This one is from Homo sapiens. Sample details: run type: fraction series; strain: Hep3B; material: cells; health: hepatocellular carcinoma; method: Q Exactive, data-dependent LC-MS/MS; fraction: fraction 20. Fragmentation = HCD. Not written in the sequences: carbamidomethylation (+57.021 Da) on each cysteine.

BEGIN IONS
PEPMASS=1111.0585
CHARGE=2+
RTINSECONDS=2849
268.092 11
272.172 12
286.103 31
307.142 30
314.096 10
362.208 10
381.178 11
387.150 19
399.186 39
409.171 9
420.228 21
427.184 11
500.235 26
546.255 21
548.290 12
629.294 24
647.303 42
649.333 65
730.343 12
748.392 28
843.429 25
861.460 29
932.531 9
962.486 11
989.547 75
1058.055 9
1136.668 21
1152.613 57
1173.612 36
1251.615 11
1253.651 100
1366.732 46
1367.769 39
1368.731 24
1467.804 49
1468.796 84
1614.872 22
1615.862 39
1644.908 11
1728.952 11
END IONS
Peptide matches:
* [Carbamyl]-M[Oxidation]SSELFTLTYGALVTQLCK - 90%
PTMs: carbamylation on the N-terminus and oxidation on M1; Monoisotopic mass: 2220.0806 Da; Precursor mass error: +9.8 ppm; Explained intensity: 56%; Protein match: Trafficking protein particle complex subunit 3 (TRAPPC3, O43617); Protein positions: 14-32; Observed mass: 2220.102 Da
Peak labels:
y2	307.142
int(LFT)	362.208
y3	420.228
y4	548.290
y5	649.333
y6	748.392
y8	932.531
y9	989.547
y10	1152.613
y11	1253.651
y12	1366.732
y13	1467.804
y13 iso1	1468.796
y14	1614.872
y14 iso1	1615.862